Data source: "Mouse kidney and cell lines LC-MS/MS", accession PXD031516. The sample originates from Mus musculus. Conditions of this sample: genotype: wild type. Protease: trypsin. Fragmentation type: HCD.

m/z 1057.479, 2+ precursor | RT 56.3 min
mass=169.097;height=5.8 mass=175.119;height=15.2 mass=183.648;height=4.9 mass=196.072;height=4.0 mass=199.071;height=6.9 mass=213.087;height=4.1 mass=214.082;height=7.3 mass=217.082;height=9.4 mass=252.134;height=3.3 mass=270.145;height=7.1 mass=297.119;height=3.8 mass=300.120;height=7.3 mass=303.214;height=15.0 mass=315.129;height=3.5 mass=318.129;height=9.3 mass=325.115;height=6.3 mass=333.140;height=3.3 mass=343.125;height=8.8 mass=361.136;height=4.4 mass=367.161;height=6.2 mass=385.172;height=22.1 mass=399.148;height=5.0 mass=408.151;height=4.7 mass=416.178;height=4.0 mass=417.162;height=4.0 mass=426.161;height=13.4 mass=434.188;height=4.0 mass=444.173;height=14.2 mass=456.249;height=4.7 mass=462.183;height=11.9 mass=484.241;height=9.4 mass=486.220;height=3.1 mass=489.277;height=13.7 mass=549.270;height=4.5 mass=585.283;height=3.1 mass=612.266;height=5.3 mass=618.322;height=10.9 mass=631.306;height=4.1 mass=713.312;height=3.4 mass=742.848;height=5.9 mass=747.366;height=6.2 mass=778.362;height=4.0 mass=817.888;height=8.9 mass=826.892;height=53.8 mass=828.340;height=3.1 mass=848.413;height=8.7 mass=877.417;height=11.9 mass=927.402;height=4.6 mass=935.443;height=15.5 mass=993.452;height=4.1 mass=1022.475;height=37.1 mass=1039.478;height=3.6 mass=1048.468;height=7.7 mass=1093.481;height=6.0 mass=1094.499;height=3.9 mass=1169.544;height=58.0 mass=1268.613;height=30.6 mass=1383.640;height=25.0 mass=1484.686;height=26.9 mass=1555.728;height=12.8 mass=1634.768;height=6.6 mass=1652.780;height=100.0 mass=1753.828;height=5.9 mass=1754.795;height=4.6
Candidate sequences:
#1 GSSETPATDVFSSTEEGEKR: almost certain
PTMs: none | Theoretical neutral mass: 2112.9447 Da | Explained intensity: 87% | Bond coverage: 15 of 19 | Protein match: 26S proteasome non-ATPase regulatory subunit 12 (Psmd12, Q9D8W5) | Species: Mus musculus | Order not shown by the fragments: G1-E4, G17-E18
Matched peaks: 175.12 [y1] | 303.21 [y2] | 489.28 [y4] | 618.32 [y5] | 747.37 [y6] | 848.41 [y7] | 935.44 [y8] | 1022.48 [y9] | 1169.54 [y10] | 1268.61 [y11] | 1383.64 [y12] | 1484.69 [y13] | 742.85 [y13++] | 1555.73 [y14] | 778.36 [y14++] | 1652.78 [y15] | 826.89 [y15++] | 1753.83 [y16] | 877.42 [y16++] | 361.14 [b4] | 462.18 [b5] | 1634.77 [y15-H2O] | 817.89 [y15-H2O++] | 214.08 [b3-H2O] | 343.13 [b4-H2O] | 444.17 [b5-H2O] | 612.27 [b7-H2O] | 713.31 [b8-H2O] | 828.34 [b9-H2O] | 927.40 [b10-H2O] | 333.14 [a4] | 434.19 [a5] | 1048.47 [precursor-H2O++] | 169.10 [internal PA] | 199.07 [internal SE-H2O] | 217.08 [internal SE] | 252.13 [internal TPA-H2O] | 270.15 [internal TPA] | 300.12 [internal SET-H2O] | 318.13 [internal SET] | 385.17 [internal PATD] | 417.16 [internal TEEG] | 484.24 [internal PATDV] | 631.31 [internal PATDVF]